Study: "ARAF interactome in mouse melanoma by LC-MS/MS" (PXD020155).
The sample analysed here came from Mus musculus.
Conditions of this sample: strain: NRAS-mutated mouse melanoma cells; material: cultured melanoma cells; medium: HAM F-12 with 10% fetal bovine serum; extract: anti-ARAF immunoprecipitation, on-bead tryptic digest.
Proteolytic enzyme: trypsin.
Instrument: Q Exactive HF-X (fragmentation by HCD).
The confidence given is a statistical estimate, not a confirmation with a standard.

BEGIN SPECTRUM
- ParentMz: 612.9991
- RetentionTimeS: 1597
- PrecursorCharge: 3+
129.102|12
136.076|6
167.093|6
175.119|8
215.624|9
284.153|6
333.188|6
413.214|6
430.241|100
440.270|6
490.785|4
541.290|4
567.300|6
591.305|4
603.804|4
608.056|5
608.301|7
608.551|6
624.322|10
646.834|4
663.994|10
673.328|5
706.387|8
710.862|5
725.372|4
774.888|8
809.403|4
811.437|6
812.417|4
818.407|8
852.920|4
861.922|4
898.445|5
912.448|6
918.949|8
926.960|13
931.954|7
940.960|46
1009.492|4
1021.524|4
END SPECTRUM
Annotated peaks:
y1	175.12
y7²⁺	440.27
y14³⁺	541.29
y14²⁺	811.44
Sequence: KSPFNGPTEPRPPTRR (confidence 0.60)